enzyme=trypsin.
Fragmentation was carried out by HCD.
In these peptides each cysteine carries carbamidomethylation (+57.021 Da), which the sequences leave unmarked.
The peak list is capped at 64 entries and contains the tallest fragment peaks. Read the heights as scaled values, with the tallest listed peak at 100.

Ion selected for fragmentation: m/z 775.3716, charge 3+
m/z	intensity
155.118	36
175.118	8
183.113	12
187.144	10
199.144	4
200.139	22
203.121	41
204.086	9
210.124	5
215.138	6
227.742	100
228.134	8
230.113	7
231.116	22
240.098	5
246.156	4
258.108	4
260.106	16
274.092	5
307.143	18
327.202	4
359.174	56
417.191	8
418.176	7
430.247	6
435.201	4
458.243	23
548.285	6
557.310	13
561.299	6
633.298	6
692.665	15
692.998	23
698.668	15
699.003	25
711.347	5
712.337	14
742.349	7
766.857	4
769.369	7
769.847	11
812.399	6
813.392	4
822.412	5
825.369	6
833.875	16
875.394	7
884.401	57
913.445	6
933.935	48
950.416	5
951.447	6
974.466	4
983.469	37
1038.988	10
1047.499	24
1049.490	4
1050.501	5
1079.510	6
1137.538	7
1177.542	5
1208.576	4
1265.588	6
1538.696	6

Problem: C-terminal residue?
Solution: Lysine (K).

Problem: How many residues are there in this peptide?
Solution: Residue count: 21.

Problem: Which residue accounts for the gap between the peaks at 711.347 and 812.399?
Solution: Observed difference: 101.052. Matching residue: threonine (T). Residue mass: 101.048.

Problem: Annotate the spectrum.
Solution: 199.144 [int(VV)], 200.139 [int(QV-CO)], 203.121 [a_2], 228.134 [int(QV)], 230.113 [int(TQ)], 231.116 [b_2], 260.106 [int(MQ)], 307.143 [y_2], 327.202 [int(QVV)], 359.174 [b_3], 417.191 [y_3-H2O], 418.176 [y_3-NH3], 430.247 [a_4], 435.201 [y_3], 458.243 [b_4], 548.285 [y_4], 557.310 [b_5], 633.298 [y_11 2+], 698.668 [y_19 3+], 699.003 [y_19 3+ 13C], 711.347 [y_5], 712.337 [y_13 2+], 742.349 [y_20 3+], 769.369 [precursor-H2O 3+], 769.847 [y_14 2+], 812.399 [y_6], 825.369 [y_15-NH3 2+], 833.875 [y_15 2+], 875.394 [y_16-H2O 2+], 884.401 [y_16 2+], 913.445 [y_7], 933.935 [y_17 2+], 974.466 [y_18-H2O 2+], 983.469 [y_18 2+], 1038.988 [y_19-NH3 2+], 1047.499 [y_19 2+], 1050.501 [y_8], 1137.538 [y_9], 1208.576 [y_10], 1265.588 [y_11], 1538.696 [y_14]

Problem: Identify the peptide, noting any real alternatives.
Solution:
1. VMQVVTQDGTGASHTTYLQCK (99%)